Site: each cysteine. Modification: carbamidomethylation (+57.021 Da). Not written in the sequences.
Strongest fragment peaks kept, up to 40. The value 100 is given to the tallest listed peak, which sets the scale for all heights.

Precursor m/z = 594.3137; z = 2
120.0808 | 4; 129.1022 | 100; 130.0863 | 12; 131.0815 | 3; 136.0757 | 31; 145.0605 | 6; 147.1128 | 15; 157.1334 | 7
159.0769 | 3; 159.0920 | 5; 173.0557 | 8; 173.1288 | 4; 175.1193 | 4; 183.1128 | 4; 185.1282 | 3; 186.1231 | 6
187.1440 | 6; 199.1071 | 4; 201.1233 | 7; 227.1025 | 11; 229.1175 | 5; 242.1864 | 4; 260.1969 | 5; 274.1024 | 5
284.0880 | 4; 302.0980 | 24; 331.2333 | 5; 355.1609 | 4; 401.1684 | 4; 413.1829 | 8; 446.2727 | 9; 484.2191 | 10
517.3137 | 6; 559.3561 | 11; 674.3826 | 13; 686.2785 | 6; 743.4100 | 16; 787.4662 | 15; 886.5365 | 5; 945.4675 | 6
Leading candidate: DGEVLDLGGGKK
ID confidence: good, 90%
Next best: none in contention
Elemental formula: C50H86N14O19
Calculated monoisotopic mass: 1186.6194 Da
Precursor error: -5.5 ppm
Intensity explained: 56%
Bonds covered: 7 of 11
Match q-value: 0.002
Protein's organism: Treponema denticola
Order not shown by the fragments: D1-G2, G8-K11
Peak annotations: [(129.10, "y1-H2O"), (302.10, "b3"), (147.11, "y1"), (787.47, "y8"), (674.38, "y7"), (130.09, "y1-NH3"), (559.36, "y6"), (446.27, "y5"), (173.06, "b2"), (145.06, "a2"), (886.54, "y9"), (274.10, "a3"), (401.17, "b4"), (284.09, "b3-H2O")]

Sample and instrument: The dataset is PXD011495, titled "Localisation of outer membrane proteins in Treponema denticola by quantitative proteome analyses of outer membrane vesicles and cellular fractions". The sample derives from Treponema denticola ATCC 35405. Experimental condition: strain: ATCC 35405. For digestion, trypsin was used. The mass spectrometer was Q Exactive.